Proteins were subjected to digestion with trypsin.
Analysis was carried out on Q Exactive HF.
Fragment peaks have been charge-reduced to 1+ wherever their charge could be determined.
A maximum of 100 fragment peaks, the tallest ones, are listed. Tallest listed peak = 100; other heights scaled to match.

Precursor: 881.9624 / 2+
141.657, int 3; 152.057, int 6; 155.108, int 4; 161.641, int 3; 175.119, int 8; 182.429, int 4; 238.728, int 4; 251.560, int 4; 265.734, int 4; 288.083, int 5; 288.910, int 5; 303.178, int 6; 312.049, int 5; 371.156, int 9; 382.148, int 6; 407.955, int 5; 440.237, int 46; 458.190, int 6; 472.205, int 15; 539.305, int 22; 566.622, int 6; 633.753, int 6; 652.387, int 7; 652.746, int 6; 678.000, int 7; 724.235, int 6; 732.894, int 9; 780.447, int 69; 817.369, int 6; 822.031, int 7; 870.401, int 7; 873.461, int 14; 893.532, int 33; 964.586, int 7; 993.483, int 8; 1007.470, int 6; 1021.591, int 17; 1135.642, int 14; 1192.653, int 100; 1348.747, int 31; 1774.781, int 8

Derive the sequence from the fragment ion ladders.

For precursor m/z 881.9624 and charge 2+: neutral mass 1761.910 Da.

y series, read from the C-terminus, beginning at water plus a proton (19.018):
y1 175.119: +156.101 = R
y2 303.178: +128.059 = Q
y3 440.237: +137.059 = H
y4 539.305: +99.068 = V
y5 652.387: +113.082 = L/I
y ion 780.447: +128.060 = maybe Q, or A + G; order not shown
y ion 893.532: +113.085 = L/I
y ion 1021.591: +128.059 = Q
y ion 1135.642: +114.051 = N
y ion 1192.653: +57.011 = G
y ion 1348.747: +156.094 = maybe R, or G + V; order not shown
From the last y ion to the intact peptide (MH+): 414.17 = a gap, left open

b ladder, starting at 1.007 for a proton, read from the N-terminus:
b ion 472.205: +471.198 = a gap, left open
b ion 870.401: +398.196 = a gap, left open

b 472.205 plus y 1348.747 differs from the neutral mass plus two protons by 57.03 = G
b 472.205 plus y 1192.653 differs from the neutral mass plus two protons by 99.07 = V

Sequence with mass gaps: {414.17}GVGNQL{128.060}LVHQR. Each L may be isoleucine.

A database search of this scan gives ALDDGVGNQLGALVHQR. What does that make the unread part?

Gap 414.17 -> ALDD (414.175)
Gap 128.060 -> GA (128.059)
The peptide's calculated mass is 1761.912 Da.

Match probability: 0.99
Fragment ions: 175.12: y1, 288.08: DDG internal, 303.18: y2, 440.24: y3, 472.21: b5, 539.31: y4, 652.39: y5, 780.45: y7, 870.40: b9, 893.53: y8, 1021.59: y9, 1135.64: y10, 1192.65: y11, 1348.75: y13